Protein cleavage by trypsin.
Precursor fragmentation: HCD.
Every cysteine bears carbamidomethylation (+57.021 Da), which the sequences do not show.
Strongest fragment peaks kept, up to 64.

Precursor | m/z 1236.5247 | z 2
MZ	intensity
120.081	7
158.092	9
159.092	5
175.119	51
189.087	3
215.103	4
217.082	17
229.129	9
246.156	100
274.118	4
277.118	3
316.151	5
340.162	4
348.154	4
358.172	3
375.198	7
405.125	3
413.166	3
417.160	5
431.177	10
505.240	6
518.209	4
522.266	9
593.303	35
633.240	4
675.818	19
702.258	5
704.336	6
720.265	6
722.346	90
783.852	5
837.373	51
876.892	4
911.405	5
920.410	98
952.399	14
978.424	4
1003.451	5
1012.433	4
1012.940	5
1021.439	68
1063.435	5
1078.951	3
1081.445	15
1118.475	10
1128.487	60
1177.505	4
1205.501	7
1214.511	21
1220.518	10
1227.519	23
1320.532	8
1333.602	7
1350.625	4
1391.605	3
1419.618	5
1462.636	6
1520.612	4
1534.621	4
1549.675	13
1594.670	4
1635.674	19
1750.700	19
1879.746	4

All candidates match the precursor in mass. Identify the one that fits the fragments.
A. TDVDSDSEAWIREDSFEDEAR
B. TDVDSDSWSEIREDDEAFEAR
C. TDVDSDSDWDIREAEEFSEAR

B. Matched b and y ions per candidate: 14 for A, 27 for B and 15 for C.

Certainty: 0.99
Peak assignments: y1 175.119, y2 246.156, y3 375.198, y4 522.266, y5 593.303, y6 722.346, y7 837.373, y8 952.399, y9 1081.445, y11 1350.625, y11++ 675.818, y13++ 783.852, y14++ 876.892, y15++ 920.410, y17++ 1021.439, y18++ 1078.951, y19++ 1128.487, b2 217.082, b3 316.151, b4 431.177, b5 518.209, b6 633.240, b7 720.265, b12 1391.605, b14 1635.674, b15 1750.700, b16 1879.746, y1-NH3 158.092, y2-NH3 229.129, y3-NH3 358.172, y4-NH3 505.240, y6-H2O 704.336, y9-H2O 1063.435, y10-NH3 1220.518, y11-NH3 1333.602, y12-NH3 1462.636, y13-NH3 1549.675, y15-H2O++ 911.405, y17-H2O++ 1012.433, b4-H2O 413.166, b7-H2O 702.258, a2 189.087, p-H2O++ 1227.519, internal DV 215.103, internal SW 274.118, internal FE 277.118, internal EAF 348.154, internal DSDS 405.125, internal DVDS 417.160, immonium F 120.081, immonium W 159.092, y17-H2O++ M+1 1012.940